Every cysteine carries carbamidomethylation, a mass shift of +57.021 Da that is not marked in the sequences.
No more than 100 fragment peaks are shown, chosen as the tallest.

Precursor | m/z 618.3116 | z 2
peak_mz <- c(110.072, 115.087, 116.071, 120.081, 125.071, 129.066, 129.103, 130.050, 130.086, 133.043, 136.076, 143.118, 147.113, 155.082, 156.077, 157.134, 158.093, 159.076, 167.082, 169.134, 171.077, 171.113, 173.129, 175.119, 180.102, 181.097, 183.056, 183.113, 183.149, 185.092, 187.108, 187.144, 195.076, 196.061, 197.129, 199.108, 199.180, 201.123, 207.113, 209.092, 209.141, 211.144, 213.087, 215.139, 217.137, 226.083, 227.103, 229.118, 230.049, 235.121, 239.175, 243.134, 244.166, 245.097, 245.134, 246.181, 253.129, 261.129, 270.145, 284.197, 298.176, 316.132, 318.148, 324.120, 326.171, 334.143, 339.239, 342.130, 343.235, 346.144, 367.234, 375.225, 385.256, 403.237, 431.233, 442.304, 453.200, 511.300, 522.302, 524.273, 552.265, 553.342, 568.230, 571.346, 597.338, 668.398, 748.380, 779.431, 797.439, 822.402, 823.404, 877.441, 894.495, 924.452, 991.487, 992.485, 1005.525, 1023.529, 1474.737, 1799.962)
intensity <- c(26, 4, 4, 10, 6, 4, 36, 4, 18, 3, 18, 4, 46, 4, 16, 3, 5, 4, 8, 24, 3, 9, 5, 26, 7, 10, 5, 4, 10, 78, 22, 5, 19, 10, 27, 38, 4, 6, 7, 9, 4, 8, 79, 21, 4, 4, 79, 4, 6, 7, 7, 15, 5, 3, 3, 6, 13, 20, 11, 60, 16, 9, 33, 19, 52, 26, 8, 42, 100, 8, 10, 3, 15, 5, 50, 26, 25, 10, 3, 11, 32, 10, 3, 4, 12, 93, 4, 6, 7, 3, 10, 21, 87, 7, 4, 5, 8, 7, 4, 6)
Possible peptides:
- DPEPEPEVPVK 99%
PTMs: none | Calculated monoisotopic mass: 1234.6081 Da | Precursor error: +0.4 ppm | Matched intensity: 46% | Bond coverage: 9 of 10 | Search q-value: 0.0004 | Measured neutral mass: 1234.609 Da | Order not fixed by the main ion series: D1-P2
Peak labels: y3 343.235; y6 668.398; y8 894.495; b2 213.087; a2 185.092; int PEV 326.171; y1 147.113; b3 342.130; y1-18 129.103; int PEPEV 552.265; y4 442.304; int PEPE 453.200; b3-18 324.120; b2-18 195.076; y1-17 130.086; y9-18 1005.525; y7 797.439; y9 1023.529; y2 246.181; y7-18 779.431; y5 571.346; b5 568.230

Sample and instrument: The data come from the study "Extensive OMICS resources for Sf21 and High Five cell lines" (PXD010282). Species listed for the study: Spodoptera frugiperda and Trichoplusia ni. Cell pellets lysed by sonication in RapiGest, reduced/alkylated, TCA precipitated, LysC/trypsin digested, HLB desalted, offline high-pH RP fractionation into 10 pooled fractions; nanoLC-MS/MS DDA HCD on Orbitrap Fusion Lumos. Sample conditions: strain: Sf21; material: cells; extract: tryptic peptides, high pH reversed-phase prefractionated; method: MaxQuant Andromeda peak list, HCD FTMS. The protease used was trypsin. Fragment peaks have been charge-reduced to 1+ wherever their charge could be determined.